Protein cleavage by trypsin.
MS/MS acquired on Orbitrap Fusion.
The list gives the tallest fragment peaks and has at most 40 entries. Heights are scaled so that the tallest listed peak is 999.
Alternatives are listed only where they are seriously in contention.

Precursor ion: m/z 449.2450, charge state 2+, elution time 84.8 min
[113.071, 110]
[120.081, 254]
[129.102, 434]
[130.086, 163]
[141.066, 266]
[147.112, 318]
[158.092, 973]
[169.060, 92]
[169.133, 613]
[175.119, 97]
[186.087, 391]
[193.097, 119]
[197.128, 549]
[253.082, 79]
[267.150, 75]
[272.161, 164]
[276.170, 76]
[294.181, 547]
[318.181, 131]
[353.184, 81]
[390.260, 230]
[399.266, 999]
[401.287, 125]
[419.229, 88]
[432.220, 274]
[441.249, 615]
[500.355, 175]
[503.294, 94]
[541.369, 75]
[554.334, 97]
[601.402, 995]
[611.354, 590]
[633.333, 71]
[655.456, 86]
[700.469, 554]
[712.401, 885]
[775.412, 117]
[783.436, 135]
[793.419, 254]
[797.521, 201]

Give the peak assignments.
147.112 = y1, 294.181 = y2, 441.249 = y3, 554.334 = y4, 611.354 = y5, 712.401 = y6, 783.436 = y7, 186.087 = b2, 129.102 = y1-H2O, 130.086 = y1-NH3, 276.170 = y2-H2O, 169.060 = b2-NH3, 158.092 = a2, 272.161 = TGI internal, 318.181 = GIF internal, 419.229 = TGIF internal, 120.081 = immonium F

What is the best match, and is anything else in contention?
NATGIFFK
Confidence in the match: high

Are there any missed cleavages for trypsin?
Count: 0.

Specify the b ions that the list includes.
b2.

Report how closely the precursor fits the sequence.
We calculate m/z 449.2451, so the error is -0.2 ppm.

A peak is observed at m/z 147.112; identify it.
Peak at m/z 147.112, assigned y1: the last residue (K), charge 1+.